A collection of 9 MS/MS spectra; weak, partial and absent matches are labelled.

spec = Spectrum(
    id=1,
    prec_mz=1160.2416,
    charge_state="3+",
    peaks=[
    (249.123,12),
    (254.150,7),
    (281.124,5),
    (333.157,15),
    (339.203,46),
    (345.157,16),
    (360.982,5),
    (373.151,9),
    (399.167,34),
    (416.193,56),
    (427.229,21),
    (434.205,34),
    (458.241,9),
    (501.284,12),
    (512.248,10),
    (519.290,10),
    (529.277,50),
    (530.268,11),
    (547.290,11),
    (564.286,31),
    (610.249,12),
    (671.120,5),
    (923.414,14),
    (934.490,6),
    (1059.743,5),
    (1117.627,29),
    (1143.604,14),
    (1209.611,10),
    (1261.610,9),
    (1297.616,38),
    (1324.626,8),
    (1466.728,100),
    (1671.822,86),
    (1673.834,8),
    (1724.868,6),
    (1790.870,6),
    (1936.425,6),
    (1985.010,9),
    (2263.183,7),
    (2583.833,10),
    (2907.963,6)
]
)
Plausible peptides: unidentified

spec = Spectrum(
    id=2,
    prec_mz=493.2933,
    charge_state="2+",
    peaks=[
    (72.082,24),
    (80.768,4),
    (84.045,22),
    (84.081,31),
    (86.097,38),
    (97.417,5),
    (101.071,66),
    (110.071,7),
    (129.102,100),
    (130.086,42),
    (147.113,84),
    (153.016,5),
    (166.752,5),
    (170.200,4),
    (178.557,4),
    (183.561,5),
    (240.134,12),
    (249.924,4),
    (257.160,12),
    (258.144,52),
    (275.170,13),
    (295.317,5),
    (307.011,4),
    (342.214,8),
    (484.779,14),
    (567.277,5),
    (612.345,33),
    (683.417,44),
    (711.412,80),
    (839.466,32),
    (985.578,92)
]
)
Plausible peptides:
- IGRVEGVQK: 80%
Peak identities: imm V = 72.082, imm E-H2O = 84.045, imm K-NH3 = 84.081, imm L/I = 86.097, imm Q = 101.071, y1-H2O = 129.102, y1-NH3 = 130.086, y1 = 147.113, y2-H2O = 257.160, y2-NH3 = 258.144, y2 = 275.170, precursor-NH3^2 = 484.779, b6 = 612.345, a7 = 683.417, b7 = 711.412, b8 = 839.466, precursor = 985.578

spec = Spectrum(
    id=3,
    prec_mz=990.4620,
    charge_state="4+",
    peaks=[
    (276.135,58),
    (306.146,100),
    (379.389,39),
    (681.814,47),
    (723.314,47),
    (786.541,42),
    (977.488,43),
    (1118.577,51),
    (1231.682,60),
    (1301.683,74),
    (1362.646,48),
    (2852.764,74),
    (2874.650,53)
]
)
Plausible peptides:
- AYAFEMSTFHYFQYVANNIEGLGVLHENFFEDR: 60%
Peak identities: b3 = 306.146, y11^2 = 681.814, y11 = 1362.646

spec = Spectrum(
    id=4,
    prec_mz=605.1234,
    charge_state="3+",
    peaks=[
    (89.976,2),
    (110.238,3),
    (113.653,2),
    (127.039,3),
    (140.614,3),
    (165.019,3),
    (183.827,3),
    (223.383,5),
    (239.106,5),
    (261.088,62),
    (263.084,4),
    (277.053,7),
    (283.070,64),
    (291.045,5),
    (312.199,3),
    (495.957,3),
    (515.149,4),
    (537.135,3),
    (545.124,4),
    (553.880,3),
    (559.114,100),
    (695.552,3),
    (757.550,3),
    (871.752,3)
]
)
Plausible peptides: unidentified

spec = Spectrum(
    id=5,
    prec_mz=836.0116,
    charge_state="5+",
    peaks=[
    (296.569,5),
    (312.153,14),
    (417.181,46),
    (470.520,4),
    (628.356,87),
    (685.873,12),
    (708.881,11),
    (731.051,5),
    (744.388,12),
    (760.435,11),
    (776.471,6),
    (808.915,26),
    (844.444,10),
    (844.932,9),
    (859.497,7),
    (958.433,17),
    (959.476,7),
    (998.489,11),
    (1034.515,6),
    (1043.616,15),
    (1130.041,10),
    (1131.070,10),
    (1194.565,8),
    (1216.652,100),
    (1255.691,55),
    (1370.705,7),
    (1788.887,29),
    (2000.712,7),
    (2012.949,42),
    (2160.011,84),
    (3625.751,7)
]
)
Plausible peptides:
- VSC[+57.0215]TC[+57.0215]TRVPVLDGHTETVFVETAEAAEPEDVKKEMLK: 90%
Peak identities: y12^2 = 708.881, y13^2 = 744.388, y6 = 776.471, y14^2 = 808.915, y15^2 = 844.444, y17^2 = 959.476, b20^2 = 1130.041, b21^2 = 1194.565, y10 = 1216.652, y16 = 1788.887, b18 = 2012.949, b19 = 2160.011

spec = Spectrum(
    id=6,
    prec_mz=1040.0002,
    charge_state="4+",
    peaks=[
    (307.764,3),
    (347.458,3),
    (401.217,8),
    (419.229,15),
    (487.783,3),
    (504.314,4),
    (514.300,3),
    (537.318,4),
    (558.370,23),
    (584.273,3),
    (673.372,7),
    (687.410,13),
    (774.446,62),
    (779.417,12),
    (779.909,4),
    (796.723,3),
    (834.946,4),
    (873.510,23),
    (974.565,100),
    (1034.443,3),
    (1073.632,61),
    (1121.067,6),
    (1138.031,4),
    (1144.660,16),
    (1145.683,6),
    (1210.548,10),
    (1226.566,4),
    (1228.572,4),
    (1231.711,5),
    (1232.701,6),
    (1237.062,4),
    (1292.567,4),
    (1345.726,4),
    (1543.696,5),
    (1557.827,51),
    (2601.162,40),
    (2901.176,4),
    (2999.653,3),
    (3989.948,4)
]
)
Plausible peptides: no reliable match

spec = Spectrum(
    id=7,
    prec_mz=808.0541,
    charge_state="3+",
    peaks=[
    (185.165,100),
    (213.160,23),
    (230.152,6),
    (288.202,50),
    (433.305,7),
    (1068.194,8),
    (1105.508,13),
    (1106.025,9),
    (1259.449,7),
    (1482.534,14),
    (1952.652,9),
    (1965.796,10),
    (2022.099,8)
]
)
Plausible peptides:
- LVETGGAYVC[+57.0215]TC[+57.0215]SQDKIHDLR: 60%
Peak identities: a2 = 185.165, b2 = 213.160, y2 = 288.202, y19^2 = 1105.508

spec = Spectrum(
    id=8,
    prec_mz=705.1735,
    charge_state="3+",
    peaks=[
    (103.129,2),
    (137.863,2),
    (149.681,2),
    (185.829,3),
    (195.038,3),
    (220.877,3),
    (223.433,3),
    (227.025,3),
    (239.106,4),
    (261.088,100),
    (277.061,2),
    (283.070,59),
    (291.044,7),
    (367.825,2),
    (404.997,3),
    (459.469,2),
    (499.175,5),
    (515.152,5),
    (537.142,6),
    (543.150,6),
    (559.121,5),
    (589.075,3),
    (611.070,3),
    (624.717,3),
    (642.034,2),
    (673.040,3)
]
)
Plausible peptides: no peptide assigned

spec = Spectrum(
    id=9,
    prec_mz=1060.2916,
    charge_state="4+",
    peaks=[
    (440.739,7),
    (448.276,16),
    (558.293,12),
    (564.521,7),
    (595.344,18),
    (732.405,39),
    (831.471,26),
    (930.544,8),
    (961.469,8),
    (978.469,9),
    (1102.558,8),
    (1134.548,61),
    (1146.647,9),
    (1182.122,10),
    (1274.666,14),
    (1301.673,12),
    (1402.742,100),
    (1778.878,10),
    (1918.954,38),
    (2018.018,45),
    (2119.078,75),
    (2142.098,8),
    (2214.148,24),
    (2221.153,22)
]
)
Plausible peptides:
- ALSDFDRESLKGTVNGLDVPVFVDNFGAENTVVHFTISK: 90%
Peak identities: y4 = 448.276, internal PVFVD = 558.293, y5 = 595.344, y6 = 732.405, y7 = 831.471, y8 = 930.544, y20-NH3^2 = 1102.558, b10 = 1134.548, y11 = 1274.666, b12-H2O = 1301.673, y13 = 1402.742, y16 = 1778.878, b18 = 1918.954, b19 = 2018.018, b21 = 2214.148, y20 = 2221.153

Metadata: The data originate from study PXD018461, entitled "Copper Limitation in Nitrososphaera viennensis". Organism(s): Nitrososphaera viennensis EN76. The protease used was trypsin. Mass spectrometer: Q Exactive Plus. Processing: isotope clusters collapsed and converted to charge 1; other peaks left as measured.